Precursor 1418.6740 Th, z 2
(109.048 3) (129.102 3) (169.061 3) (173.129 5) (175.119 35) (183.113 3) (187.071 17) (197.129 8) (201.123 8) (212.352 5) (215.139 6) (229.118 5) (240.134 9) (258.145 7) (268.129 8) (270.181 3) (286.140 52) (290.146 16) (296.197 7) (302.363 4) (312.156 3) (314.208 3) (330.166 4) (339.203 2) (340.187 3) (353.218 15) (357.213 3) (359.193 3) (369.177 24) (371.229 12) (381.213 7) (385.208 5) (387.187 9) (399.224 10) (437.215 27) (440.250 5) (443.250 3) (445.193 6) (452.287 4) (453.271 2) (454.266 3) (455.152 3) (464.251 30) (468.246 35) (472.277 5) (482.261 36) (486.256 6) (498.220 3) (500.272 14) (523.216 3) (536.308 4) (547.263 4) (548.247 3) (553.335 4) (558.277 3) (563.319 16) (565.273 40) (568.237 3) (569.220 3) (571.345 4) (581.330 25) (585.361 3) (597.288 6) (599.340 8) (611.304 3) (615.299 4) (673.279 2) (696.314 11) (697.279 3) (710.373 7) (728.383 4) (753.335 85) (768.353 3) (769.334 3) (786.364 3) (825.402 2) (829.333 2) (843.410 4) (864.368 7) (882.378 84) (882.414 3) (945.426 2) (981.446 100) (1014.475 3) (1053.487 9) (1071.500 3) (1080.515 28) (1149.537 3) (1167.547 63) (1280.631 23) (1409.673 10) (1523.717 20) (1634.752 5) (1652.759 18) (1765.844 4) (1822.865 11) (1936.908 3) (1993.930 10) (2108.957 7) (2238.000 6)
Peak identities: 175.119 -> y1, 290.146 -> y2, 437.215 -> y3, 565.273 -> y4, 696.314 -> y5, 753.335 -> y6, 882.378 -> y7, 981.446 -> y8, 1080.515 -> y9, 1167.547 -> y10, 1280.631 -> y11, 1409.673 -> y12, 1523.717 -> y13, 1652.759 -> y14, 1765.844 -> y15, 1822.865 -> y16, 1936.908 -> y17, 1993.930 -> y18, 2108.957 -> y19, 2238.000 -> y20, 187.071 -> b2, 286.140 -> b3, 399.224 -> b4, 500.272 -> b5, 599.340 -> b6, 728.383 -> b7, 843.410 -> b8, 1014.475 -> b10, 1071.500 -> b11, 547.263 -> y4-H2O, 548.247 -> y4-NH3, 864.368 -> y7-H2O, 1149.537 -> y10-H2O, 1634.752 -> y14-H2O, 169.061 -> b2-H2O, 268.129 -> b3-H2O, 381.213 -> b4-H2O, 482.261 -> b5-H2O, 581.330 -> b6-H2O, 710.373 -> b7-H2O, 825.402 -> b8-H2O, 882.414 -> b9-H2O, 1053.487 -> b11-H2O, 258.145 -> a3, 371.229 -> a4, 472.277 -> a5, 571.345 -> a6, 173.129 -> TV-CO internal, 183.113 -> TV-H2O internal, 197.129 -> IT-H2O internal, 201.123 -> TV internal, 215.139 -> IT internal, 229.118 -> VE internal, 270.181 -> GVI internal, 296.197 -> VIT-H2O internal, 312.156 -> TVE-H2O internal, 314.208 -> VIT internal, 330.166 -> TVE internal, 385.208 -> VVEG internal, 443.250 -> ITVE internal, 445.193 -> TVED internal
Call: EGVITVEDGNGLENELSVVEGMQFDR 99%
Intensity explained: 79%
Bond coverage: 24 of 25
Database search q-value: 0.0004
Taxon: Legionella pneumophila

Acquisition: The sample analysed here came from Legionella pneumophila. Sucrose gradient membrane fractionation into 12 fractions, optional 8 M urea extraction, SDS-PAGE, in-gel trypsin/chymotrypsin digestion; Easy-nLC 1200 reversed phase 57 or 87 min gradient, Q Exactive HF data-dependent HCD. Protease for the digest: trypsin. The fragmentation method was HCD.